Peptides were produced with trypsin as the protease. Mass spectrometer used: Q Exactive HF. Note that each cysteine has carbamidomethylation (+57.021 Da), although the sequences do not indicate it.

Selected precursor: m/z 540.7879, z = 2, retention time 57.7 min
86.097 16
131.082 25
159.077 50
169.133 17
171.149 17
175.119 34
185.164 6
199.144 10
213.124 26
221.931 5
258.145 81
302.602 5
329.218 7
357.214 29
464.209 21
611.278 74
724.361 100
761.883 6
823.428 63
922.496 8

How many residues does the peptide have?
A total of 10 residues.

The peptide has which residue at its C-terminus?
R, that is, arginine.

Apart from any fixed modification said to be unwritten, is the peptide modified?
No modification to report.

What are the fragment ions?
724.361: y6, 258.145: b3, 611.278: y5, 823.428: y7, 159.077: b2, 175.119: y1, 357.214: b4, 131.082: a2, 464.209: y4, 171.149: VV-CO internal, 86.097: imm. L/I, 199.144: VV internal, 922.496: y8, 329.218: a4

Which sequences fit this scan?
SAVVIFSSDR (99%)

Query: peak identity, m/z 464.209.
m/z 464.209 is labelled y4, which refers to the last 4 residues (SSDR), charge 1+.